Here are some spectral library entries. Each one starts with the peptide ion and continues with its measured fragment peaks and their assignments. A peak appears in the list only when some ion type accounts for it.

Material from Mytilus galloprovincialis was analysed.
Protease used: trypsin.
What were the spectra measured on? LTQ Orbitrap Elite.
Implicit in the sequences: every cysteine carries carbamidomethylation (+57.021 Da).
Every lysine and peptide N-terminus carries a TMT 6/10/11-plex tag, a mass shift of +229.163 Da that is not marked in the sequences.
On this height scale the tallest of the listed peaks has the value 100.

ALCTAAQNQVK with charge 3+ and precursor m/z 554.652
101.070; I=9.62 "Q immonium"
133.043; I=7.41 "C(cam) immonium"
230.170; I=100.00 "intact tag"
273.212; I=3.23 "a1"
301.207; I=10.03 "b1"
376.276; I=72.31 "y1"
414.291; I=16.72 "b2"
475.343; I=31.70 "y2"
574.320; I=27.27 "b3"
586.372; I=5.86 "y3-NH3"
603.400; I=10.92 "y3"
647.375; I=11.87 "a4"
657.358; I=12.79 "b4-H2O"
675.370; I=35.45 "b4"
700.419; I=3.31 "y4-NH3"
717.444; I=10.89 "y4"
718.408; I=11.35 "a5"
728.402; I=3.49 "b5-H2O"
746.407; I=38.44 "b5"
789.448; I=3.56 "a6"
817.440; I=20.26 "b6"
916.541; I=4.55 "y6"
945.505; I=6.47 "b7"
Conf.: 0.99

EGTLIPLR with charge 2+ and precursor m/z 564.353
175.119; I=61.52 "y1"
230.170; I=49.85 "intact tag"
368.229; I=36.05 "y3-NH3"
385.255; I=28.72 "y3"
517.281; I=56.13 "b3"
630.365; I=100.00 "b4"
743.448; I=53.89 "b5"
769.490; I=34.91 "y7"
Conf.: 0.98